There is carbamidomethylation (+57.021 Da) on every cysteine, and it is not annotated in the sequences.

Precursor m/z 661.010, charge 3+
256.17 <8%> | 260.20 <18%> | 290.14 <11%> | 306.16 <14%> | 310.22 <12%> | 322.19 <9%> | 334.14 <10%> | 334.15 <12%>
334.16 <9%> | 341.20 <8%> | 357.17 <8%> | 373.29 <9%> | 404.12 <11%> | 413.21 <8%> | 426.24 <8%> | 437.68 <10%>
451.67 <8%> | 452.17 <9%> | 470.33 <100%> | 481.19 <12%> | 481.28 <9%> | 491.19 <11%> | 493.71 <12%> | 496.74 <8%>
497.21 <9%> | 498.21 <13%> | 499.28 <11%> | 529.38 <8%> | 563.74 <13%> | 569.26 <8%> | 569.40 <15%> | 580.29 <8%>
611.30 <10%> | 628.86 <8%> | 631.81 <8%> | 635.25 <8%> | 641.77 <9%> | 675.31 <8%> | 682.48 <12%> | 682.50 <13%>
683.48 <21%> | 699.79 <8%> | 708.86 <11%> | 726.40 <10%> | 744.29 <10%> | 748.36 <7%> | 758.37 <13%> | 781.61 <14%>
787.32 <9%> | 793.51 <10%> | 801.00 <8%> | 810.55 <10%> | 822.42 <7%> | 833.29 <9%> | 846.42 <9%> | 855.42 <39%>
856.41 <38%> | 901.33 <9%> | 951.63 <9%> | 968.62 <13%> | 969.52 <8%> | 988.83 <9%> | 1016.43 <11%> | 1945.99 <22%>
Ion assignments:
470.33,y(4)
260.20,y(2)
569.40,y(5)
306.16,a(2)
968.62,y(9)
682.48,y(6)
310.22,int. LVP
793.51,y(7)-NH3
810.55,y(7)
497.21,b(3)
334.16,b(2)
373.29,y(3)
Best candidate: WFYCENLGTQLVPIIK (confidence 99%)
Chemical formula: C94H141N21O24S; Matched intensity: 29%; Bond coverage: 9 of 15; Observed mass: 1980.008 Da

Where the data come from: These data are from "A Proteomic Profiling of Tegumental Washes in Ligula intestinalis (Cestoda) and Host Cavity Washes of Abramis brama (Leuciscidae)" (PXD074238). Sample conditions: extract: PBS wash with protease inhibitors. Proteins were proteolysed with trypsin. Data acquired on timsTOF Pro.